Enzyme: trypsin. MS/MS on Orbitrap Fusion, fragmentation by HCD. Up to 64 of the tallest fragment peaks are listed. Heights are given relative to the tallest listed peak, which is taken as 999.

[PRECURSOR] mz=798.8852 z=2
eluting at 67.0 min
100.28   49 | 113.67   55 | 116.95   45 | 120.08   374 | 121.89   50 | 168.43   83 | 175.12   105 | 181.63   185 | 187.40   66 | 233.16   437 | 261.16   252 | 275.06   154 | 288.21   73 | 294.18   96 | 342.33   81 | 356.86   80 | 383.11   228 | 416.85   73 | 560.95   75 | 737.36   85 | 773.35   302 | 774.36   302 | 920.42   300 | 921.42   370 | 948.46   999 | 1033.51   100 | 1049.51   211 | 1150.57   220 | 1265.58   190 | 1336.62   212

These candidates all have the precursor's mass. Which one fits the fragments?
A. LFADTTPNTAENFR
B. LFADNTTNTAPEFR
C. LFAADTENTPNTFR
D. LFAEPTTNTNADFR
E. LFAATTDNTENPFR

A, sequence LFADTTPNTAENFR. Match counts for b and y ions: 8 for A, 6 for B, 4 for C, 4 for D and 4 for E.

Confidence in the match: high, 99%
Ions assigned: y1 +R (175.12), y6 (737.36), y8 +PN (948.46), y9 +T (1049.51), y10 +T (1150.57), y11 +D (1265.58), y12 +A (1336.62), b2 +LF (261.16), a2 (233.16), imm(F) (120.08)